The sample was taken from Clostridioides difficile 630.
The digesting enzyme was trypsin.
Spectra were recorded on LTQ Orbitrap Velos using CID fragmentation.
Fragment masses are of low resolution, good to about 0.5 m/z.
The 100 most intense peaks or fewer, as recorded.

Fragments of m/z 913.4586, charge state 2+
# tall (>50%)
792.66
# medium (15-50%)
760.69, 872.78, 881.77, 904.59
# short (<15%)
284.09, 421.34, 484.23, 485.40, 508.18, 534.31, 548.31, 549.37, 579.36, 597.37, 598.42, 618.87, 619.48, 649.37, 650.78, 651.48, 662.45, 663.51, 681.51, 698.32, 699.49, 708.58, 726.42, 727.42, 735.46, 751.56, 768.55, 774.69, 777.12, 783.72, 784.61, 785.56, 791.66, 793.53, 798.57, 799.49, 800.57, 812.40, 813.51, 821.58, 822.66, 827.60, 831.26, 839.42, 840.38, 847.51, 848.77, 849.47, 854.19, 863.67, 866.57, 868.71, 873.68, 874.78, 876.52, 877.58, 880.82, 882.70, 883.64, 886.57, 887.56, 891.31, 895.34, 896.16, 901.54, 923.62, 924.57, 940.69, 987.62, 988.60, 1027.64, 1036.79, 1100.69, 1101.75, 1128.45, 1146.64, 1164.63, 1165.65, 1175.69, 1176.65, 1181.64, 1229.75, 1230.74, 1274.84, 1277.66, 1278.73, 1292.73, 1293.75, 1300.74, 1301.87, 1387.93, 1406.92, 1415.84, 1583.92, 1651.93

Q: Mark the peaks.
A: y14^2 792.66, p-H2O^2 904.59, y8 987.62, y7 886.57, y9 1100.69, y6 799.49, y5 662.45, y8 M+1 988.60, y10 1229.75, y9 M+1 1101.75, y11 1300.74, y10 M+1 1230.74, b6 597.37, y7 M+1 887.56, b11 1164.63, b8 839.42, y4 534.31, b7 726.42, y14 1583.92, y6 M+1 800.57, y5 M+1 663.51, y11 M+1 1301.87, b6 M+1 598.42, b7 M+1 727.42, b11 M+1 1165.65, b8 M+1 840.38

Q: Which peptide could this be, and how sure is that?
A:
* EIPADAEITSHQLM[Oxidation]VR: 0.99

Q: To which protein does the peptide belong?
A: Proline--tRNA ligase 1 (proS1, Q18CD2), residues 13 to 28.

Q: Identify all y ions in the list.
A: y4, y5, y6, y7, y8, y9, y10, y11 and y14.